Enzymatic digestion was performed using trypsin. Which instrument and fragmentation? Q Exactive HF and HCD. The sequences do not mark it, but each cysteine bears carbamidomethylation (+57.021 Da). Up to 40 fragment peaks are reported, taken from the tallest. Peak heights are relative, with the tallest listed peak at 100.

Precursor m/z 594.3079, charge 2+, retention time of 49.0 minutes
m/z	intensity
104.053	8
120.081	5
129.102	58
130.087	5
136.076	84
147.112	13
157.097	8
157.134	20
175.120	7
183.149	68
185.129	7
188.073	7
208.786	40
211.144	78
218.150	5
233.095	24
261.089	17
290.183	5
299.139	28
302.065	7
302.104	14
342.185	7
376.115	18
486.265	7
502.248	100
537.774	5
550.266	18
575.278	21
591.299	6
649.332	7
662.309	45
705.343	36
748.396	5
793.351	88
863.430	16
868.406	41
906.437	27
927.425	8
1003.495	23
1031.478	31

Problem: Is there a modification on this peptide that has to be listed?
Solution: Negative.

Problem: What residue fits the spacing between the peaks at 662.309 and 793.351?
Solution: For a gap of 131.042, the match is methionine (M), with residue mass 131.040.

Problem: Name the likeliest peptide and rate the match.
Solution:
1) LAPLMSGGGQEK (98%)

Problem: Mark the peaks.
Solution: 104.05: Imm-M | 129.10: y_1-H2O | 130.09: y_1-NH3 | 147.11: y_1 | 157.13: a_2 | 185.13: b_2 | 342.19: PLM internal | 502.25: y_10^2 | 575.28: y_6 | 662.31: y_7 | 793.35: y_8 | 906.44: y_9 | 1003.50: y_10

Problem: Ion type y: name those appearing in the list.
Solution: y1, y6, y7, y8, y9 and y10.

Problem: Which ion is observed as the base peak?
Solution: m/z 502.248 is y_10^2: the last 10 residues (PLMSGGGQEK), charge 2+.